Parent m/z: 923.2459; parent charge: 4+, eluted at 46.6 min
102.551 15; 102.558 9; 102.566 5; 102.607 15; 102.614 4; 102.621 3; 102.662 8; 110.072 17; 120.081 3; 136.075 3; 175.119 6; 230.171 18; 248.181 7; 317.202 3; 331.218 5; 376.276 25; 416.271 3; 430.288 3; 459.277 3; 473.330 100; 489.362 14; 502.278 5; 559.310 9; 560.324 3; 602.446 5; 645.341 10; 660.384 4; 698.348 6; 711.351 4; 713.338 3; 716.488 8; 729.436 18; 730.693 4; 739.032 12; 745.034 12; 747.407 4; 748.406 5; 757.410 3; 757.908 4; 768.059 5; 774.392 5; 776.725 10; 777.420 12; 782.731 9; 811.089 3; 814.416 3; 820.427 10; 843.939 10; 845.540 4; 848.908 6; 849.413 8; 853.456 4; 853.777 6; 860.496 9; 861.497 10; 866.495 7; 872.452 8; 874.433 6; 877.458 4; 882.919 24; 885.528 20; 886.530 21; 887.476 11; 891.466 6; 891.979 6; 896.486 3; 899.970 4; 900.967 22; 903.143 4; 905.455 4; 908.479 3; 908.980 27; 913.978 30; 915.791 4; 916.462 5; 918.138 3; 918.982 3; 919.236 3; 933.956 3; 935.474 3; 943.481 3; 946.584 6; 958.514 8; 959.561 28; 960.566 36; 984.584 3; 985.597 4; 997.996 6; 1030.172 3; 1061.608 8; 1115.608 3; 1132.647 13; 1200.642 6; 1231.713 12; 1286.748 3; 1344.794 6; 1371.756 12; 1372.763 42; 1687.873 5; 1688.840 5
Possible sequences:
1) [TMT6plex]-TAVIDHHNYDVSDLGQHTLIVADTENLLK[TMT6plex] [firm, 99%]
Elemental formula: C157[13C]8H263N41[15N]2O52 | Calculated mass: 3688.9466 Da | Precursor mass error: +2.1 ppm | Matched intensity: 38% | Cleavages seen: 21 of 28 | Observed mass: 3688.954 Da | Order not fixed by the main ion series: A2-D5, N8-D10, V11-D13
Matched peaks: y1 376.276 | y2 489.362 | y3 602.446 | y4 716.488 | y5 845.540 | y6 946.584 | y7 1061.608 | y8 1132.647 | y9 1231.713 | y10 1344.794 | y22+++ 896.486 | b1 331.218 | b5 729.436 | b6 866.495 | b7++ 502.278 | b10++ 698.348 | b13++ 848.908 | b14++ 905.455 | b15++ 933.956 | b16++ 997.996 | b17+++ 711.351 | b18+++ 745.034 | b19+++ 782.731 | b20+++ 820.427 | b21+++ 853.456 | b26+++ 1030.172 | y8-NH3 1115.608 | a3 473.330 | precursor-NH3++++ 918.982 | imm. H 110.072 | imm. Y 136.075 | cleaved tag 230.171 | b13++ M+1 849.413 | precursor-NH3++++ M+1 919.236
Likely interfering peptide: [TMT6plex]-SLETSLVPLSDPK[TMT6plex] (2+), giving b2 430.288 | b5 747.407 | b6 860.496 | y6 885.528 | b7 959.561 | b11 1371.756

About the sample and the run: Species sampled: Rattus norvegicus. Conditions of this sample: material: adenohypophysis; multiplexed conditions: negative control and GnRH (gonadorelin) treated. The digestion used trypsin. Mass spectrometer: Q Exactive HF. Fragmentation method: HCD.